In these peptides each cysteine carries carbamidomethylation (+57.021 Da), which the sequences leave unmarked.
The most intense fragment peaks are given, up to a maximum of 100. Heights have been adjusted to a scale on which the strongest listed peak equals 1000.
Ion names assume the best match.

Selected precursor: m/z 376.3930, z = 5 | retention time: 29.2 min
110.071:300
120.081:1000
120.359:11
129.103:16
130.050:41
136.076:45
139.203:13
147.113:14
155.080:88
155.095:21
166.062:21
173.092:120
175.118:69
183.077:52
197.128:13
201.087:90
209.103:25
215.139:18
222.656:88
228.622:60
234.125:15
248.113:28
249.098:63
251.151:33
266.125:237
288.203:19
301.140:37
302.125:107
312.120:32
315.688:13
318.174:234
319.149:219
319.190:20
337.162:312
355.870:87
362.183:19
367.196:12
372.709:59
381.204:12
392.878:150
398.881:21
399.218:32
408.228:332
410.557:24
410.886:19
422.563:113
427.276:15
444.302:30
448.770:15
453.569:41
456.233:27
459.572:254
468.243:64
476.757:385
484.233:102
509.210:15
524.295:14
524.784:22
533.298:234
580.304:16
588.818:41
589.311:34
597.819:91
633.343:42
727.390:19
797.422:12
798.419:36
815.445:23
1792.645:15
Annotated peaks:
- 175.12: y1 +R
- 288.20: y2 +I
- 444.30: y3 +R
- 222.66: y3++
- 315.69: y5++ +AD
- 372.71: y6++ +N
- 815.45: y7 +A
- 408.23: y7++
- 476.76: y8++ +H
- 318.17: y8+++
- 533.30: y9++ +L
- 355.87: y9+++
- 597.82: y10++ +E
- 398.88: y10+++
- 633.34: y11++ +A
- 422.56: y11+++
- 266.13: b2 +HQ
- 337.16: b3 +A
- 484.23: b4 +F
- 427.28: y3-NH3
- 727.39: y6-NH3
- 798.42: y7-NH3
- 399.22: y7-H2O++
- 468.24: y8-NH3++
- 524.30: y9-H2O++
- 524.78: y9-NH3++
- 588.82: y10-H2O++
- 589.31: y10-NH3++
- 248.11: b2-H2O
- 249.10: b2-NH3
- 319.15: b3-H2O
- 456.23: a4
- 173.09: int(EA-CO)
- 183.08: int(EA-H2O)
- 201.09: int(EA)
- 209.10: int(HA)
- 251.15: int(LH)
- 110.07: imm. H
- 120.08: imm. F
Matches:
- HQAFEAELHANADRIR (99%)
Formula: C80H124N28O25; Backbone bonds with an ion: 13 of 15; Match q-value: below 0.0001; Stretches of unproven order: H1-Q2, A12-D13

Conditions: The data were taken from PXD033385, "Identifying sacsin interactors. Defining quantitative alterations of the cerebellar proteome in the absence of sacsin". Species listed for the study: Homo sapiens and Mus musculus. Sample details: strain: C57BL/6; material: cerebellum; genotype: wild type; extract: whole tissue lysate (8 M urea); method: Orbitrap Exploris 480. Cleaved with trypsin. Fragmentation | HCD.